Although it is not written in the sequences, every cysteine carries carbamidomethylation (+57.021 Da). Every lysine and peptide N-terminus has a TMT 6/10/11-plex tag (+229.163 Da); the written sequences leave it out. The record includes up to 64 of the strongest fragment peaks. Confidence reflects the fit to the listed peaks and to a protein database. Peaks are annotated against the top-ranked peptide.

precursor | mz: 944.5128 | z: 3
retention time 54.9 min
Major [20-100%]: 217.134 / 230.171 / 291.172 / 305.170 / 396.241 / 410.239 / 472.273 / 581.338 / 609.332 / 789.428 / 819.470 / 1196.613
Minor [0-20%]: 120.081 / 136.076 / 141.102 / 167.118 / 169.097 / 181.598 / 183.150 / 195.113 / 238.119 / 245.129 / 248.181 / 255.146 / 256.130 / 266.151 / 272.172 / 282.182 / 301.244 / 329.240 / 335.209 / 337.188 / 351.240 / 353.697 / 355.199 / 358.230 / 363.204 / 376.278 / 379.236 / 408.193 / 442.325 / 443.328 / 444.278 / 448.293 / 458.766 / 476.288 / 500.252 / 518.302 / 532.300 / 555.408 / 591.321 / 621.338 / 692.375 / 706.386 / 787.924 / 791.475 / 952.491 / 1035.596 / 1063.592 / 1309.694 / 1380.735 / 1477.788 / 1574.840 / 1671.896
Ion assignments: [(272.172, "y2"), (621.338, "y5"), (692.375, "y6"), (789.428, "y7"), (952.491, "y8"), (1196.613, "y10"), (1309.694, "y11"), (1380.735, "y12"), (1477.788, "y13"), (1574.840, "y14"), (787.924, "y14++"), (1671.896, "y15"), (358.230, "b1"), (472.273, "b2"), (609.332, "b3"), (305.170, "b3++"), (706.386, "b4"), (353.697, "b4++"), (819.470, "b5"), (410.239, "b5++"), (458.766, "b6++"), (1063.592, "b7"), (532.300, "b7++"), (255.146, "y2-NH3"), (591.321, "b3-H2O"), (444.278, "a2"), (581.338, "a3"), (791.475, "a5"), (1035.596, "a7"), (141.102, "internal-PA-CO"), (167.118, "internal-PP-CO"), (169.097, "internal-PA"), (195.113, "internal-PP"), (217.134, "internal-PF-CO"), (238.119, "internal-PAS-H2O"), (245.129, "internal-PF"), (256.130, "internal-PAS"), (266.151, "internal-PPA"), (282.182, "internal-PAL"), (355.199, "internal-PASV"), (363.204, "internal-PPPA"), (379.236, "internal-PPAL"), (408.193, "internal-PFY"), (476.288, "internal-PPPAL"), (120.081, "Imm-F"), (136.076, "Imm-Y"), (230.171, "whole tag")]
Likeliest peptide: QNHPLPFPPPPALPFYPASVYPR
ID confidence: almost certain, 99%
Modifications: only the fixed ones | Elemental formula: C136[13C]4H200N31[15N]O31 | Calculated mass: 2830.5162 Da | Error: +0.1 ppm | Bond coverage: 18 of 22 | Measured neutral mass: 2830.517 Da | Residues the ladder does not order: P14-F15, S19-Y21, P22-R23

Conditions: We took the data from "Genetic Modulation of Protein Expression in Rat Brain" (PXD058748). Source organism: Rattus norvegicus. Sample conditions: material: whole brain. The protease used was trypsin. Mass spectrometer Orbitrap Fusion, fragmentation HCD.